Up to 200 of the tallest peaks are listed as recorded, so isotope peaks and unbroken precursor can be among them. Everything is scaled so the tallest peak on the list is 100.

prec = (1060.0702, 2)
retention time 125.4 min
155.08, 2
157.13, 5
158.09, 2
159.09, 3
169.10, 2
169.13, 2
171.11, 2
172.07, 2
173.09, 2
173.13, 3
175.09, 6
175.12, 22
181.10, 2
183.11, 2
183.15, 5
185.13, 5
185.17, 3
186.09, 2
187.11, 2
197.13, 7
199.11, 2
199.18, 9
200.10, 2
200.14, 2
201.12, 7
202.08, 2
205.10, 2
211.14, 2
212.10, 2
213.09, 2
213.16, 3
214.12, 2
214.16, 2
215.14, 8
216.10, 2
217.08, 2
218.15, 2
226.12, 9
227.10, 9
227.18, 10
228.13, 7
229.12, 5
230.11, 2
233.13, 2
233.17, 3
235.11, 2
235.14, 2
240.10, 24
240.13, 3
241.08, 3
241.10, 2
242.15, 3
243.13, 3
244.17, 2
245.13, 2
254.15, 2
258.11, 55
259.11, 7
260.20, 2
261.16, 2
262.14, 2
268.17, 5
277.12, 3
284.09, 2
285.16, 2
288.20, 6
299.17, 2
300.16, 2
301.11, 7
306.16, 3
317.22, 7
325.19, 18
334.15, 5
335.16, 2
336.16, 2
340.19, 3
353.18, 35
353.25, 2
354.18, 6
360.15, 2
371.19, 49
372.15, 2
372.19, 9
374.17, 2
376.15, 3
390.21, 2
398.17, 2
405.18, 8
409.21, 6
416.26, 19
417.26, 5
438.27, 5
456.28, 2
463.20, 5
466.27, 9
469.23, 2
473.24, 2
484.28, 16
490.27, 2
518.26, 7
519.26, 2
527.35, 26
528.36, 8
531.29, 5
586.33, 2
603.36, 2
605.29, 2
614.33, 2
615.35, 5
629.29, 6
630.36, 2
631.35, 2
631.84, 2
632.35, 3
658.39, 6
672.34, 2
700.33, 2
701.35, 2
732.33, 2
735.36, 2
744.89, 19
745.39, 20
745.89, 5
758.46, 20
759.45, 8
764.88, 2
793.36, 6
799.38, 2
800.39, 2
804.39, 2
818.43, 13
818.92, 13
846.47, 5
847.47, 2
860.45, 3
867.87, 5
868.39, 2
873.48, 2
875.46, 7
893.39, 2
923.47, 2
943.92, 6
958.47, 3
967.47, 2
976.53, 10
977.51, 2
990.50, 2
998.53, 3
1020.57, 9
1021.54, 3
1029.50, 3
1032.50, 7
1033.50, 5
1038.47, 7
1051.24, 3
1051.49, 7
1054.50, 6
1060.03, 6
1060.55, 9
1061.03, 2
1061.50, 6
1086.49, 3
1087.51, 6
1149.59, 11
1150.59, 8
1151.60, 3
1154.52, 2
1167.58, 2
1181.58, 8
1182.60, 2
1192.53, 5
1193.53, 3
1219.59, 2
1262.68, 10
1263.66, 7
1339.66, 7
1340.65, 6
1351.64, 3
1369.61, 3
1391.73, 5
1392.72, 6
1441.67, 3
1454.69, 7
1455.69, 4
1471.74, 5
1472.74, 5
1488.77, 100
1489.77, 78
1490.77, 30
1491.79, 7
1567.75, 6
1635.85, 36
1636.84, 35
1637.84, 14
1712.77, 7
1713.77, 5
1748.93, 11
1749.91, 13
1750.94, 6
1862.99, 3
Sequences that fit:
1. EQIIFPEIEFDKVDQIR (very strong, 99%)
Modified residues: none
Molecular formula: C97H151N23O30
Theoretical neutral mass: 2118.0997 Da
Precursor mass error: +12.3 ppm
Matched intensity: 58%
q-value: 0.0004
Precursor neutral mass: 2118.126 Da
Residues whose order the peaks leave open: E1-Q2, E9-F10
Peak assignments: 175.12 y1, 288.20 y2, 416.26 y3, 531.29 y4, 630.36 y5, 758.46 y6, 873.48 y7, 1149.59 y9, 1262.68 y10, 631.84 y10++, 1391.73 y11, 1488.77 y12, 744.89 y12++, 1635.85 y13, 818.43 y13++, 1748.93 y14, 258.11 b2, 371.19 b3, 484.28 b4, 631.35 b5, 745.39 b12++, 158.09 y1-NH3, 240.10 b2-H2O, 241.08 b2-NH3, 353.18 b3-H2O, 466.27 b4-H2O, 1471.74 b12-H2O, 1472.74 b12-NH3, 230.11 a2, 456.28 a4, 603.36 a5, 199.11 int(PE-CO), 199.18 int(II-CO), 214.16 int(QI-CO), 215.14 int(EI-CO), 227.10 int(PE), 227.18 int(II), 233.17 int(IF-CO), 242.15 int(QI), 243.13 int(EI), 245.13 int(FP), 259.11 int(EF-H2O), 261.16 int(IF), 277.12 int(EF), 340.19 int(PEI), 372.19 int(IEF-H2O), 374.17 int(FPE), 390.21 int(IEF), 469.23 int(PEIE), 490.27 int(FDKV), 241.10 b2-H2O M+1, 354.18 b3-H2O M+1, 417.26 y3 M+1, 745.89 b12++ M+1, 818.92 y13++ M+1, 1150.59 y9 M+1, 1151.60 y9 M+2, 1489.77 y12 M+1, 1490.77 y12 M+2, 1636.84 y13 M+1, 1637.84 y13 M+2

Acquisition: The digestion used trypsin. Mass spectrometer used: Q Exactive.